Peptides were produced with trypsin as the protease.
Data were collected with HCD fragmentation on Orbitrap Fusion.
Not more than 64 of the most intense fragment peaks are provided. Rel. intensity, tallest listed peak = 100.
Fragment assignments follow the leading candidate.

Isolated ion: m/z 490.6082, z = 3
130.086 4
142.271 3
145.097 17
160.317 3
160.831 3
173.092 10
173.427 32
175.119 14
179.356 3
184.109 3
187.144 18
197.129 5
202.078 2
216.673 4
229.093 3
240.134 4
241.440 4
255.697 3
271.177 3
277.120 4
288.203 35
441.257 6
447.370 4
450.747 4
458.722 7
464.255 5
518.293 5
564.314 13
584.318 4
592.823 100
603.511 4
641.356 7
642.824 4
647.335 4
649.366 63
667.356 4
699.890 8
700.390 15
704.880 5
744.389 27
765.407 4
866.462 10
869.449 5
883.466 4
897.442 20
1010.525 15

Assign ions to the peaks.
y(1) 175.119, y(2) 288.203, y(4) 518.293, y(5) 647.335, y(6) 744.389, y(7)^2 450.747, y(9)^2 564.314, y(10)^2 592.823, y(11)^2 649.366, y(12)^2 699.890, b(2) 173.092, y(2)-17 271.177, y(7)-17 883.466, a(2) 145.097, internal-GNIR 441.257

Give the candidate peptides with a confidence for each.
#1 ATIGNIRPETEIR | very high, 99%

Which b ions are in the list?
b2.

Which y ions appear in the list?
y1, y2, y4, y5, y6, y7, y9, y10, y11 and y12.